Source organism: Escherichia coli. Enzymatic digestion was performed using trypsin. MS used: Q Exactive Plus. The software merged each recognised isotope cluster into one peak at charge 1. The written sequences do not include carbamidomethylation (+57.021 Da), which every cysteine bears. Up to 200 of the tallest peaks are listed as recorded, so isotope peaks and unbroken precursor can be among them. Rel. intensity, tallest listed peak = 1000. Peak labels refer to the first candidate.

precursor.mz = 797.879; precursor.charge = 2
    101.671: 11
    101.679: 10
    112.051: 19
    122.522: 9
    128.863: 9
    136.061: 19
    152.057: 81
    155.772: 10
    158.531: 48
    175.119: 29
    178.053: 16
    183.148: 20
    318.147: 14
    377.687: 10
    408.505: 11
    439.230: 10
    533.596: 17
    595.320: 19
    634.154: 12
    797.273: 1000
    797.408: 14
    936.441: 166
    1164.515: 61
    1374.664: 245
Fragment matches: y12+ (1374.664); y8+ (936.441); y1+ (175.119); y5+ (595.320); b3+ (318.147); internal-PINN (439.230)
Peptide candidates: {"GYPINNPEDVAYSR": "90%"}
Bond coverage: 5 of 13; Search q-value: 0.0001; Source protein: Periplasmic murein peptide-binding protein MppA (mppA, P77348); Residues: 517-530; Neutral mass: 1593.743 Da